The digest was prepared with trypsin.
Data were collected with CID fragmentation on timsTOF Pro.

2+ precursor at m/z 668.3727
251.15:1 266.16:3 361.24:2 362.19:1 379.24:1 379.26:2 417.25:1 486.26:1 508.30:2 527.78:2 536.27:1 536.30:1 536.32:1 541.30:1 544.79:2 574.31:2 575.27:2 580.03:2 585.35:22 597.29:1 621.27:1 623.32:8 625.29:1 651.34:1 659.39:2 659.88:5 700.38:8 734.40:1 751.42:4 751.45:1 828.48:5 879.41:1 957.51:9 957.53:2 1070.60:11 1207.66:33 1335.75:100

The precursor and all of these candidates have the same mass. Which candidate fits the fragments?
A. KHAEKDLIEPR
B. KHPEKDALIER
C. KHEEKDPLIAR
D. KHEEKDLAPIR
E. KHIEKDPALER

The answer is E, KHIEKDPALER.

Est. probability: 0.99
Peak labels:
1335.75: p+
1207.66: y10+
585.35: y5+
1070.60: y9+
957.51: y8+
700.38: y6+
659.88: p-NH3++
828.48: y7+
751.42: b6+
266.16: b2+
361.24: b3-H2O+
508.30: b4+
379.24: b3+
486.26: internal IEKD
417.25: y3+
734.40: b6-NH3+